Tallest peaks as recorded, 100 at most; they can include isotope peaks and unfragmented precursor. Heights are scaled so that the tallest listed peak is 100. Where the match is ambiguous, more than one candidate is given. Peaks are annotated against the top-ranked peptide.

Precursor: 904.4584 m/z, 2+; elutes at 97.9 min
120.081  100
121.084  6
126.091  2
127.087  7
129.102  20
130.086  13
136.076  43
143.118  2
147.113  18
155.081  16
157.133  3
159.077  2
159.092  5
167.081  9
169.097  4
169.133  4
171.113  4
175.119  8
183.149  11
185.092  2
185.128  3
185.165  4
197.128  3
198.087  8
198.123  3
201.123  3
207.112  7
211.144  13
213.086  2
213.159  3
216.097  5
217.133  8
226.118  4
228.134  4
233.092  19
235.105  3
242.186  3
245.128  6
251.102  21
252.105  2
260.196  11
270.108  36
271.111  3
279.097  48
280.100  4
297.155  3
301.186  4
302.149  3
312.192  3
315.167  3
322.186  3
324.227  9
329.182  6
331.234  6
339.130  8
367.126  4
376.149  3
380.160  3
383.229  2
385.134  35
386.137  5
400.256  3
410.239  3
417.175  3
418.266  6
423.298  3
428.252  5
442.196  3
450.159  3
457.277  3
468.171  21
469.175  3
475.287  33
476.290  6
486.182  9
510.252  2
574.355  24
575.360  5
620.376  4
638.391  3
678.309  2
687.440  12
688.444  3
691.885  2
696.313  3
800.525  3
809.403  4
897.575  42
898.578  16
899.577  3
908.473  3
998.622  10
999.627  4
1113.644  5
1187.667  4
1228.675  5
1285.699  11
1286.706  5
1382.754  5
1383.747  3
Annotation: 120.081 [imm F], 279.097 [b2+], 136.076 [imm Y], 897.575 [y9+], 270.108 [internal PGD], 385.134 [internal PGDD], 475.287 [y5+], 574.355 [y6+], 251.102 [a2+], 129.102 [y1-H2O+], 147.113 [y1+], 155.081 [internal PG], 898.578 [y9+ isotope], 130.086 [y1-NH3+], 211.144 [internal PI], 687.440 [y7+], 260.196 [y2+], 1285.699 [y13+], 183.149 [internal PI-CO], 998.622 [y10+], 324.227 [internal PII], 486.182 [internal PGDDT], 217.133 [internal FP-CO], 198.087 [internal GSA-H2O], 127.087 [internal PG-CO], 121.084 [imm F isotope], 418.266 [y4+], 329.182 [internal GSAL], 245.128 [internal FP], 331.234 [y3+], 476.290 [y5+ isotope], 1382.754 [y14+], 575.360 [y6+ isotope], 386.137 [internal PGDD isotope], 1113.644 [y11+], 1286.706 [y13+ isotope], 1228.675 [y12+], 216.097 [internal GSA], 185.165 [internal IV-CO], 280.100 [b2+ isotope], 999.627 [y10+ isotope], 1383.747 [y14+ isotope], 800.525 [y8+], 271.111 [internal PGD isotope], 423.298 [internal PIIV], 688.444 [y7+ isotope], 242.186 [y2-H2O+], 213.159 [internal IV], 400.256 [y4-H2O+], 157.133 [internal AL-CO], 312.192 [internal TPI], 457.277 [y5-H2O+], 185.128 [internal AL], 417.175 [internal DFPG], 315.167 [internal VGSA], 302.149 [internal FPG], 899.577 [y9+ 2nd isotope], 252.105 [a2+ isotope], 691.885 [y14++], 159.077 [internal SA]
Assignment: YDFPGDDTPIIVGSALK
Posterior probability: 99%
Mods: none
Share of listed intensity explained: 79%
Backbone bonds with an ion: 15 of 16
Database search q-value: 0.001
Observed mass: 1806.902 Da
Residues the ladder does not order: Y1-D2

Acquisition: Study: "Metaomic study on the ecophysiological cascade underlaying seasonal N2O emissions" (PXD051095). Sample details: organism: wastewater treatment plant microbial community; extract: total protein, tryptic peptides. Cleavage enzyme: trypsin. Mass spectrometer: Q Exactive Plus. Fragmentation method: HCD.